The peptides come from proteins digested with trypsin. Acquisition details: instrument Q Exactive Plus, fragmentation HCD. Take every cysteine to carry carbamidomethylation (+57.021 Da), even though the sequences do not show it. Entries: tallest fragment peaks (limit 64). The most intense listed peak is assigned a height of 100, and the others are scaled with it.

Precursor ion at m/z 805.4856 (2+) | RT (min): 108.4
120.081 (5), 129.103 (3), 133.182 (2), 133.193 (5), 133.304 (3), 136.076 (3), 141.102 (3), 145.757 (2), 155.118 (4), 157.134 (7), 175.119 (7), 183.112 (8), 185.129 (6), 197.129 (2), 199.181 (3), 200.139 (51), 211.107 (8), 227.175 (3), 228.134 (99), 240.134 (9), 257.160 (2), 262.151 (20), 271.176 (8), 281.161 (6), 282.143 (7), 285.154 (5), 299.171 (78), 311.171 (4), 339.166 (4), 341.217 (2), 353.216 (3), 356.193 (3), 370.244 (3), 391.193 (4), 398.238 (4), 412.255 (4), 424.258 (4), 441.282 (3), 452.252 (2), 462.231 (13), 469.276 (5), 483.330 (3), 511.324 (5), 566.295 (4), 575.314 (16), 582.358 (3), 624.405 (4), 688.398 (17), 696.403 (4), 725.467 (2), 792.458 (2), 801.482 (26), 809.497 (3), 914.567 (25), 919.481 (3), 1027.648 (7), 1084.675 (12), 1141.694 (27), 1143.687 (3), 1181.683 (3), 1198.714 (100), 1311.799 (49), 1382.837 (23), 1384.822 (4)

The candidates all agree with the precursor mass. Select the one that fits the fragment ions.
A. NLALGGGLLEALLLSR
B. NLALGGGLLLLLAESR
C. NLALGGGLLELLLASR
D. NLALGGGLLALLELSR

Which one? B, NLALGGGLLLLLAESR. Counting the matched b and y ions gives 16 for A, 19 for B, 16 for C and 16 for D.

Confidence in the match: secure
Peak identities: y1 (175.119) | y2 (262.151) | y3 (391.193) | y4 (462.231) | y5 (575.314) | y6 (688.398) | y7 (801.482) | y8 (914.567) | y9 (1027.648) | y10 (1084.675) | y11 (1141.694) | y12 (1198.714) | y13 (1311.799) | y14 (1382.837) | b2 (228.134) | b3 (299.171) | b4 (412.255) | b5 (469.276) | b8 (696.403) | y12-17 (1181.683) | b2-17 (211.107) | b3-18 (281.161) | b3-17 (282.143) | b5-17 (452.252) | b7-17 (566.295) | b9-17 (792.458) | a2 (200.139) | a3 (271.176) | a5 (441.282) | int LA-28 (157.134) | int LA (185.129) | int LL-28 (199.181) | int LL (227.175) | int LGGG (285.154) | int GGLL (341.217)